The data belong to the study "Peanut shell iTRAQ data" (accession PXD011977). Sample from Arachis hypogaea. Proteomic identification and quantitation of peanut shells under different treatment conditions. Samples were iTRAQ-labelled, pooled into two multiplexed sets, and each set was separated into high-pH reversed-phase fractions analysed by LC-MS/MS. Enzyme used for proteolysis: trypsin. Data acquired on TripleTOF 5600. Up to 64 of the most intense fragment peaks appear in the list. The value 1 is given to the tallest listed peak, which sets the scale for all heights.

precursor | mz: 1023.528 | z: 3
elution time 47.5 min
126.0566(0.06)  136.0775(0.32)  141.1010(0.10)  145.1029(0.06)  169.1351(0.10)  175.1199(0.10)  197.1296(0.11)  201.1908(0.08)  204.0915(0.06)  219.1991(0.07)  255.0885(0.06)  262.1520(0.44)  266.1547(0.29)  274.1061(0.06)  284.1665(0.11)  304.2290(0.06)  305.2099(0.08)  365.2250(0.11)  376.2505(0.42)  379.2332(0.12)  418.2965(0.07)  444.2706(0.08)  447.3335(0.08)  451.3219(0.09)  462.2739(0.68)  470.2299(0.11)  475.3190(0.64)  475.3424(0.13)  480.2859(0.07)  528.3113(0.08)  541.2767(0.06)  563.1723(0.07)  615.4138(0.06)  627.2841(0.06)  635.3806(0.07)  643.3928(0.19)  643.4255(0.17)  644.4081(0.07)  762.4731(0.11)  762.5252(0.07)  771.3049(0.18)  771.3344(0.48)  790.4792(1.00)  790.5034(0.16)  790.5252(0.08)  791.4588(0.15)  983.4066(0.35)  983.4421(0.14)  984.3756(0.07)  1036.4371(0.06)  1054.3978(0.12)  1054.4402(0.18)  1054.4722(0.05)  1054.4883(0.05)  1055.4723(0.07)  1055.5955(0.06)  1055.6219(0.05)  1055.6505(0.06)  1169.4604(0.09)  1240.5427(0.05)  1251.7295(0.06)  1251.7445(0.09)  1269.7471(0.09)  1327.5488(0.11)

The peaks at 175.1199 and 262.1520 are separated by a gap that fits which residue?
It works out to 87.0321, which fits serine (S) (residue mass 87.0320).

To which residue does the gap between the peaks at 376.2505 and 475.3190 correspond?
A residue mass of 99.0684, that of valine (V), matches the observed gap of 99.0685.

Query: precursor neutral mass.
3067.562 Da, the result of (m/z minus 1.00728) times 3.

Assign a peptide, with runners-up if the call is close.
1. [iTRAQ8plex]-AVPAFPPALTYLPVSADAPDGSSYDSR: 0.99

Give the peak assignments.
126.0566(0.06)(?)  136.0775(0.32)(Y immonium)  141.1010(0.10)(?)  145.1029(0.06)(?)  169.1351(0.10)(int. VP-CO)  175.1199(0.10)(y1)  197.1296(0.11)(int. VP)  201.1908(0.08)(?)  204.0915(0.06)(?)  219.1991(0.07)(?)  255.0885(0.06)(?)  262.1520(0.44)(y2)  266.1547(0.29)(?)  274.1061(0.06)(int. SAD)  284.1665(0.11)(?)  304.2290(0.06)(?)  305.2099(0.08)(?)  365.2250(0.11)(?)  376.2505(0.42)(b1)  379.2332(0.12)(int. PPAL)  418.2965(0.07)(?)  444.2706(0.08)(?)  447.3335(0.08)(?)  451.3219(0.09)(?)  462.2739(0.68)(?)  470.2299(0.11)(?)  475.3190(0.64)(b2)  475.3424(0.13)(?)  480.2859(0.07)(int. PPALT)  528.3113(0.08)(?)  541.2767(0.06)(?)  563.1723(0.07)(?)  615.4138(0.06)(?)  627.2841(0.06)(y5)  635.3806(0.07)(?)  643.3928(0.19)(?)  643.4255(0.17)(?)  644.4081(0.07)(?)  762.4731(0.11)(?)  762.5252(0.07)(?)  771.3049(0.18)(?)  771.3344(0.48)(y7)  790.4792(1.00)(b5)  790.5034(0.16)(?)  790.5252(0.08)(?)  791.4588(0.15)(?)  983.4066(0.35)(y9)  983.4421(0.14)(?)  984.3756(0.07)(?)  1036.4371(0.06)(y10-H2O)  1054.3978(0.12)(?)  1054.4402(0.18)(y10)  1054.4722(0.05)(?)  1054.4883(0.05)(?)  1055.4723(0.07)(?)  1055.5955(0.06)(?)  1055.6219(0.05)(b8)  1055.6505(0.06)(?)  1169.4604(0.09)(y11)  1240.5427(0.05)(?)  1251.7295(0.06)(?)  1251.7445(0.09)(b10-H2O)  1269.7471(0.09)(b10)  1327.5488(0.11)(y13)

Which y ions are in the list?
y1, y2, y5, y7, y9, y10, y11 and y13.

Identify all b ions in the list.
b1, b2, b5, b8 and b10.